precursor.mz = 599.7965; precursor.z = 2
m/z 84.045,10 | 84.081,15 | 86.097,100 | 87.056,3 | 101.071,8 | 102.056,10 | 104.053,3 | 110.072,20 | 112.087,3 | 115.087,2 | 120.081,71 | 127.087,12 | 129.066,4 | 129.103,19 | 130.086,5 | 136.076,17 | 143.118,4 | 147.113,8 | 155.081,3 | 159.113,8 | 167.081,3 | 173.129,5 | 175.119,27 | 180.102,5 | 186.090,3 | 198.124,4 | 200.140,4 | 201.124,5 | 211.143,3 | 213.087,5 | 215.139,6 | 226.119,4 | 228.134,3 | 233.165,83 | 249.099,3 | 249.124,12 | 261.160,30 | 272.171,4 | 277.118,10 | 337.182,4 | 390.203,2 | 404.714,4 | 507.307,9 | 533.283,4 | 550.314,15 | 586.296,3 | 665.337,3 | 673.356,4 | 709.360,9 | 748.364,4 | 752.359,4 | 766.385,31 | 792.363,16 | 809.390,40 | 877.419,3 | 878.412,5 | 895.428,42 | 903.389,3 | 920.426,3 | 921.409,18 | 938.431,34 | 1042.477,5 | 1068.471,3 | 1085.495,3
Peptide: LFEGSDGFK(+43.01)R - fairly high
Molecular formula: C53H79N15O17
Theoretical neutral mass: 1197.5778 Da
Error: +0.5 ppm
Bond coverage: 6 of 9
Fragment matches:
y1 +R 175.119
y4 +GFK(+43.01) 550.314
y5 +D 665.337
y7 +GS 809.390
y8 +E 938.431
y9 +F 1085.495
b2 +LF 261.160
b3 +E 390.203
y4-NH3 533.283
y7-NH3 792.363
y8-H2O 920.426
y8-NH3 921.409
y9-NH3 1068.471
a2 233.165
FE-CO internal 249.124
FE internal 277.118
immonium E-H2O 84.045
immonium L/I 86.097
immonium E 102.056
immonium R-NH3 112.087
immonium F 120.081

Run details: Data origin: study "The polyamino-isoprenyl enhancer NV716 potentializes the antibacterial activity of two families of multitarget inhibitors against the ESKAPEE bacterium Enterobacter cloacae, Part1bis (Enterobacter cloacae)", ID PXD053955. In terms of species, the sample is from Enterobacter cloacae. The sample: strain: ATCC 23355; material: cell lysate; extract: streptavidin enrichment of click-labelled proteins. The proteins underwent trypsin digestion. Run on Q Exactive Plus. Fragments with a clear isotope pattern were recalculated as singly charged ions.